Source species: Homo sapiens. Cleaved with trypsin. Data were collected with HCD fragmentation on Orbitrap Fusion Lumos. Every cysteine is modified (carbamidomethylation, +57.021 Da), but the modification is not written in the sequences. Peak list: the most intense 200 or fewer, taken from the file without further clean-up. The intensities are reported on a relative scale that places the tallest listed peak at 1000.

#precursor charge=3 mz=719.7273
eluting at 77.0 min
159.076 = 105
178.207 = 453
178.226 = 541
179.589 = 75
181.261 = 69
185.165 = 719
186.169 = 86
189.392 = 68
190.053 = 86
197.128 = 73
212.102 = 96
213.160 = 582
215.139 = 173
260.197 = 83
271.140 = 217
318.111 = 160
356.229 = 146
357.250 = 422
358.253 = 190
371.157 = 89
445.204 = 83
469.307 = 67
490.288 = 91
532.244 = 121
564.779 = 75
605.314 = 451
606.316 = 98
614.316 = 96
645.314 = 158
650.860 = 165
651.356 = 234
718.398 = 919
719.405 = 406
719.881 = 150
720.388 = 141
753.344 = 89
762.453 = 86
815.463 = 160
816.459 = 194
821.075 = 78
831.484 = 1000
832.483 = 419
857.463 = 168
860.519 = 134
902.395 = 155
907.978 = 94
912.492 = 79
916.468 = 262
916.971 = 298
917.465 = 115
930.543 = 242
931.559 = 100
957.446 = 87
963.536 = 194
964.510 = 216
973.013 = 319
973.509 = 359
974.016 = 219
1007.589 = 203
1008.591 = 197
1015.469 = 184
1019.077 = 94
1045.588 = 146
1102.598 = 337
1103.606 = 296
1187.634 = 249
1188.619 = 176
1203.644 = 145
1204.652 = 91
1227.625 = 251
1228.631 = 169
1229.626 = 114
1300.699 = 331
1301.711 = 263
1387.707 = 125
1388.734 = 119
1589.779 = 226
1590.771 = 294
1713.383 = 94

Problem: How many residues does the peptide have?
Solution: 19 residues in total.

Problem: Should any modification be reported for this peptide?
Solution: Yes, it carries a diglycine remnant of ubiquitin on K4.

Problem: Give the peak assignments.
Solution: internal-TG at 159.08; a2 at 185.17; a2 isotope at 186.17; internal-TL-18 at 197.13; b2 at 213.16; internal-TL at 215.14; y2 at 260.20; internal-LK[GG] at 356.23; internal-PTGD at 371.16; internal-K[GG]SD at 445.20; y4 at 490.29; y5 at 605.31; y5 isotope at 606.32; b11(2+) at 614.32; y12(2+) at 650.86; y12(2+) isotope at 651.36; y7 at 831.48; y7 isotope at 832.48; b7 at 857.46; y16(2+) at 916.47; y16(2+) isotope at 916.97; y16(2+) 2nd isotope at 917.47; y8 at 930.54; y17-17(2+) at 964.51; y17(2+) at 973.01; y17(2+) isotope at 973.51; y17(2+) 2nd isotope at 974.02; y9 at 1045.59; y10 at 1102.60; y10 isotope at 1103.61; y11 at 1203.64; y11 isotope at 1204.65; b11 at 1227.63; b11 isotope at 1228.63; b11 2nd isotope at 1229.63; y12 at 1300.70; y12 isotope at 1301.71; y15 at 1589.78; y15 isotope at 1590.77

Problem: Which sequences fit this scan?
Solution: VLLK[GG]SDSPTGDVLLDETLK
Probability correct: 0.99

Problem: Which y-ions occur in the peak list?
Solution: y2, y4, y5, y7, y8, y9, y10, y11, y12, y15, y16 and y17.